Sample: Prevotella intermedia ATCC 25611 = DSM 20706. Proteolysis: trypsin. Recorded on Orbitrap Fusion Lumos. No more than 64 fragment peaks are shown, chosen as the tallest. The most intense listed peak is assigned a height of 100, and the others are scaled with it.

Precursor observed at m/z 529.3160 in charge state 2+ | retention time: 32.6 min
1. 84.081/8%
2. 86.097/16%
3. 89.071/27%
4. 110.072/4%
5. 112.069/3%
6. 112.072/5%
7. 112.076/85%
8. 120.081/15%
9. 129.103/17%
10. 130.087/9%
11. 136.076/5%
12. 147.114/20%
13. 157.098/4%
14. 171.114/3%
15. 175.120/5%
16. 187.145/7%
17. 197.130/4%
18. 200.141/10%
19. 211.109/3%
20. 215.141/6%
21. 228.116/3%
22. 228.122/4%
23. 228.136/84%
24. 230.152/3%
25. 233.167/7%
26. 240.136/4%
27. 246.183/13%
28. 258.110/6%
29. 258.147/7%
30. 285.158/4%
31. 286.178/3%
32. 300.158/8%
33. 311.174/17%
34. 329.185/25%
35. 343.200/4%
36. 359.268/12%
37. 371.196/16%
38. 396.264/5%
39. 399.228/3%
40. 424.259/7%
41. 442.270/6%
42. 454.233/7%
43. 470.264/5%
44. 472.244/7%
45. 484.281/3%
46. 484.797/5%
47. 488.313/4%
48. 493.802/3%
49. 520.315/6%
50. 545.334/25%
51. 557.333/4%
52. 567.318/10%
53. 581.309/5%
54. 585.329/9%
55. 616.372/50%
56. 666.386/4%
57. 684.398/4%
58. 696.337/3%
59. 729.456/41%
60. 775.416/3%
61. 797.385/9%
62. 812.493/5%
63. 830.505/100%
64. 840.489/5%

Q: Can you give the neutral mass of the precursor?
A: Take the m/z, subtract 1.00728, multiply what remains by 2, and you get 1056.617 Da.

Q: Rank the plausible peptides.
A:
  AK(fo)TLAGELVK, probability 0.90

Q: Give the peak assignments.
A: 84.081 imm. K-NH3; 86.097 imm. L/I; 129.103 y1-H2O; 130.087 y1-NH3; 147.114 y1; 187.145 internal TL-CO; 197.130 internal TL-H2O; 200.141 a2; 211.109 b2-NH3; 215.141 internal TL; 228.136 b2; 230.152 internal K(fo)T-CO; 240.136 internal K(fo)T-H2O; 246.183 y2; 258.110 internal AGE; 258.147 internal K(fo)T; 286.178 internal TLA; 300.158 internal GEL; 311.174 b3-H2O; 329.185 b3; 343.200 internal TLAG; 359.268 y3; 371.196 internal LAGE; 399.228 internal GELV; 424.259 b4-H2O; 442.270 b4; 484.797 y9-H2O^2; 488.313 y4; 493.802 y9^2; 520.315 parent-H2O^2; 545.334 y5; 616.372 y6; 729.456 y7; 812.493 y8-H2O; 830.505 y8